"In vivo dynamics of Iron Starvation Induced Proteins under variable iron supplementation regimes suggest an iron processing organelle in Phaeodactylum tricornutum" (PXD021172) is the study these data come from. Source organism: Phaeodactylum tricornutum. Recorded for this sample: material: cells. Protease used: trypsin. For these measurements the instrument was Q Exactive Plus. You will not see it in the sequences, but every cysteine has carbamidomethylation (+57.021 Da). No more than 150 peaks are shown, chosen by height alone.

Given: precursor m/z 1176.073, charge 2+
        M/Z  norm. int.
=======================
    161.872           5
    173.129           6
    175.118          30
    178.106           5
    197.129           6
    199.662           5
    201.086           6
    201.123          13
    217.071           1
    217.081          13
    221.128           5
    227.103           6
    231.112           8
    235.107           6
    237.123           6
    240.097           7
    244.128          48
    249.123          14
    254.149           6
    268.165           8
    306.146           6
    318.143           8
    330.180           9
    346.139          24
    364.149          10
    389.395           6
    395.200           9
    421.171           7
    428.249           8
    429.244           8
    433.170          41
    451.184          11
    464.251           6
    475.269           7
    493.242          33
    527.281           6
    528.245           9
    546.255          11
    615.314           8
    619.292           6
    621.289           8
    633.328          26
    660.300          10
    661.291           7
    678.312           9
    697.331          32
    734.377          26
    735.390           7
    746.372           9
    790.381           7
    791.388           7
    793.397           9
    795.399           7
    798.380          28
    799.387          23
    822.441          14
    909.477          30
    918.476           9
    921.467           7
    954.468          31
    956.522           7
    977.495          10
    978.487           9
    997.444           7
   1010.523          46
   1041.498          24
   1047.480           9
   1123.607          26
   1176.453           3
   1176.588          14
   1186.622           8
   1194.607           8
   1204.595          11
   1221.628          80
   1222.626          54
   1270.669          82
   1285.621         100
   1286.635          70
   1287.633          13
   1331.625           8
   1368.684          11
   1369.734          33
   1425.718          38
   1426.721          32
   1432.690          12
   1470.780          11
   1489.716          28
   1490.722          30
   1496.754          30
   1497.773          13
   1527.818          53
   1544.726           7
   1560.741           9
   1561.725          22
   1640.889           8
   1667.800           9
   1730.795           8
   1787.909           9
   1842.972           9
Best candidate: DTFSLGGLAGFPFSGVTGFGAM(+15.99)AK (0.99)
Modified residues: oxidation on M22; Formula: C108H159N25O32S; Protein match: Limiting CO2-inducible protein B/C beta carbonyic anhydrase domain-containing protein (pt43233, A0A173LZ50); Protein's organism: Phaeodactylum tricornutum; Neutral mass: 2350.131 Da; Order taken from the database: D1-T2, L5-G6, P12-F13, G15-V16, G18-F19, G20-K24
Ions assigned:
mz,ion
201.123,y2-NH3
217.081,b2
244.128,internal SGV
306.146,internal TGF
346.139,b3-H2O
364.149,b3
429.244,y5-CH4SO
433.170,b4-H2O
451.184,b4
493.242,y5
546.255,b5-H2O
621.289,b6
660.300,b7-H2O
678.312,b7
697.331,y7
734.377,y8-CH4SO
791.388,b8
798.380,y8
799.387,y8 isotope
954.468,y10
1041.498,y11
1221.628,y13-CH4SO
1222.626,y13-CH4SO isotope
1285.621,y13
1286.635,y13 isotope
1287.633,y13 2nd isotope
1368.684,y14-CH4SO
1425.718,y15-CH4SO
1426.721,y15-CH4SO isotope
1432.690,y14
1489.716,y15
1490.722,y15 isotope
1496.754,y16-CH4SO
1560.741,y16